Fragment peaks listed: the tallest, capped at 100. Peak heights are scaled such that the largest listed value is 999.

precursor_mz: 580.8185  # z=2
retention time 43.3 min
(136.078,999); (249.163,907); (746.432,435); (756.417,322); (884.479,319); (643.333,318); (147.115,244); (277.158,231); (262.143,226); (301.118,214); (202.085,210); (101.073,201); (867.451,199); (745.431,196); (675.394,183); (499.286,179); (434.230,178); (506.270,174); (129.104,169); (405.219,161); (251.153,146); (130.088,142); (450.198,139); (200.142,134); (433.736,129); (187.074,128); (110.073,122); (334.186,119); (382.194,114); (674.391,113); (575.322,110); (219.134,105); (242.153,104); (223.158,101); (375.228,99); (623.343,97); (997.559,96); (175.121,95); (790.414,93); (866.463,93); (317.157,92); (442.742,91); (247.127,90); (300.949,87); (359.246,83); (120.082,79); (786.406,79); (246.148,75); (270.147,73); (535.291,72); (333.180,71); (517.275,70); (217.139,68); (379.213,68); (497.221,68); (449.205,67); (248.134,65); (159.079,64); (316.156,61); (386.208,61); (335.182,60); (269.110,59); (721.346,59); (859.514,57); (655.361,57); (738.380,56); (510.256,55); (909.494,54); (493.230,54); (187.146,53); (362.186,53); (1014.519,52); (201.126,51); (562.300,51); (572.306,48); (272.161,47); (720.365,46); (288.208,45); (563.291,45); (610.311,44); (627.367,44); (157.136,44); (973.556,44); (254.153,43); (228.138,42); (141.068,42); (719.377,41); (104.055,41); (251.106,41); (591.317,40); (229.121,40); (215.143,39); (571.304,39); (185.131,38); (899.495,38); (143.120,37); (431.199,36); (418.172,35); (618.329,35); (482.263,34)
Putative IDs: {"YLQLHMIDK": "99%"}
PTMs: none
Molecular formula: C53H85N13O14S
Explained intensity: 58%
Bond coverage: 8 of 8
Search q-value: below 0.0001
Protein: Glycine--tRNA ligase beta subunit (glyS, A0ABM9UZX7)
Residues: 665-673
Organism: Leuconostoc gasicomitatum
Measured neutral mass: 1159.622 Da
Stretches of unproven order: none
Marked peaks:
- y1, 147.115
- y2, 262.143
- y3, 375.228
- y4, 506.270
- y5, 643.333
- y6, 756.417
- y7, 884.479
- y7^2, 442.742
- y8, 997.559
- y8^2, 499.286
- b2, 277.158
- b3, 405.219
- b5, 655.361
- b6, 786.406
- b7, 899.495
- b8, 1014.519
- y1-18, 129.104
- y1-17, 130.088
- y7-18, 866.463
- y7-17, 867.451
- y7-18^2, 433.736
- y7-17^2, 434.230
- a2, 249.163
- a5, 627.367
- precursor-17^2, 572.306
- int(ID-28), 201.126
- int(LH-28), 223.158
- int(ID), 229.121
- int(LQ), 242.153
- int(LH), 251.153
- int(HM), 269.110
- int(QLH), 379.213
- int(LHM), 382.194
- int(HMID), 497.221
- int(QLHM), 510.256
- Q immonium, 101.073
- M immonium, 104.055
- H immonium, 110.073
- Y immonium, 136.078

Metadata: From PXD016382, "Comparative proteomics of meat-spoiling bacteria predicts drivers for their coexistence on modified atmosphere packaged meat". Sample conditions: material: bacterial cells; medium: meat simulation medium; time: exponential growth phase. Digestion protease: trypsin. Instrument: Q Exactive HF-X; fragmentation: HCD.